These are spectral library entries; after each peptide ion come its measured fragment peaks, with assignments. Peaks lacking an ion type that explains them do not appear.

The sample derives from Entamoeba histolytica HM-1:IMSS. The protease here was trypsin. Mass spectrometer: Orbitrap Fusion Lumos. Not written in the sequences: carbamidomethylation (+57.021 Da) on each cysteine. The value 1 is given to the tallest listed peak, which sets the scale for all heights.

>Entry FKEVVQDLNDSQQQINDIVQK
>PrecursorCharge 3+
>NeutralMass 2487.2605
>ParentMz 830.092
244.17 0.156 y4++
257.16 0.198 y2-H2O+
258.14 0.328 y2-NH3+
275.17 0.343 y2+
276.17 0.195 b2+
343.16 0.350 internal-VQD
357.18 0.217 internal-QDL
374.24 0.327 y3+
405.21 0.158 b3+
442.23 0.152 internal-VVQD
458.19 0.374 internal-DLND
487.32 0.157 y4+
504.28 0.239 b4+
602.35 0.143 y5+
603.35 0.243 b5+
716.39 0.578 y6+
731.41 0.183 b6+
846.43 0.225 b7+
940.51 1.000 y8-NH3+
957.54 0.289 y8+
1068.57 0.220 y9-NH3+
1085.60 0.212 y9+
1403.68 0.143 b12+
//
Assignment confidence: near certain